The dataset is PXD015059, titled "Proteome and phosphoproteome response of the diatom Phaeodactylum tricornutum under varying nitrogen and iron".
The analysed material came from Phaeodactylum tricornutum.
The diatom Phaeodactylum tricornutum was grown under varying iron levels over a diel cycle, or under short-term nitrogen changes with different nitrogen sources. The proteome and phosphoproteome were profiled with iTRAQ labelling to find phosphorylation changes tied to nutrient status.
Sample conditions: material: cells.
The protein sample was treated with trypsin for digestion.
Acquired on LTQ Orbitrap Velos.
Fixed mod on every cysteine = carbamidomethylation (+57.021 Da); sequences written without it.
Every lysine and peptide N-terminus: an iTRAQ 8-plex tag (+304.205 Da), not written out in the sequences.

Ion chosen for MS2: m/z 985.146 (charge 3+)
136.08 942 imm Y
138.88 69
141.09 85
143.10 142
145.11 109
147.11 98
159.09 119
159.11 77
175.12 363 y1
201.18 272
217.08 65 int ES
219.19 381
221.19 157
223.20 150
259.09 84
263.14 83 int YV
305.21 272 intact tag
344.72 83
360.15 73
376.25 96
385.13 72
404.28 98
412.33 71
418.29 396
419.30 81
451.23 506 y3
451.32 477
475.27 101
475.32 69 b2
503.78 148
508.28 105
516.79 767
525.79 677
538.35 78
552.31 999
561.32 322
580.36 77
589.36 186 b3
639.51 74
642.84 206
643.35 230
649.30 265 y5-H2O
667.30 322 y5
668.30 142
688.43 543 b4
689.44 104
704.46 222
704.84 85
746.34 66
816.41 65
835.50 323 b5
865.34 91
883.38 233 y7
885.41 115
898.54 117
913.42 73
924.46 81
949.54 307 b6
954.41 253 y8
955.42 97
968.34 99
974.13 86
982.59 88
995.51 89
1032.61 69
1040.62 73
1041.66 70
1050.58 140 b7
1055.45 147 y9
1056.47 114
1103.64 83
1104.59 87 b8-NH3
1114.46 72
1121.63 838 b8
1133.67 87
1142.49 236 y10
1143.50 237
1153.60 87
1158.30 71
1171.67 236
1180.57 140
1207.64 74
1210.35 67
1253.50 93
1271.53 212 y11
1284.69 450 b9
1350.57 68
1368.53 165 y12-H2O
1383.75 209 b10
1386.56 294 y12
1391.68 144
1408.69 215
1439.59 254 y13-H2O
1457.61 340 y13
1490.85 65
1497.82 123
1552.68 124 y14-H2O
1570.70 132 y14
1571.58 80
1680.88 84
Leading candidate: GLNVFNTAYVLADESTATDTDFER
ID confidence: near certain, 98%
Chemical formula: C122[13C]7H197N32[15N]O46; Matched intensity: 43%; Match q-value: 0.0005; From protein: Aminopeptidase N (PTTT1_LOCUS22164, A0A8J9T5D8); Position in protein: 241-264; Precursor neutral mass: 2952.416 Da; Stretches of unproven order: G1-L2, T18-D19, T20-D21, F22-E23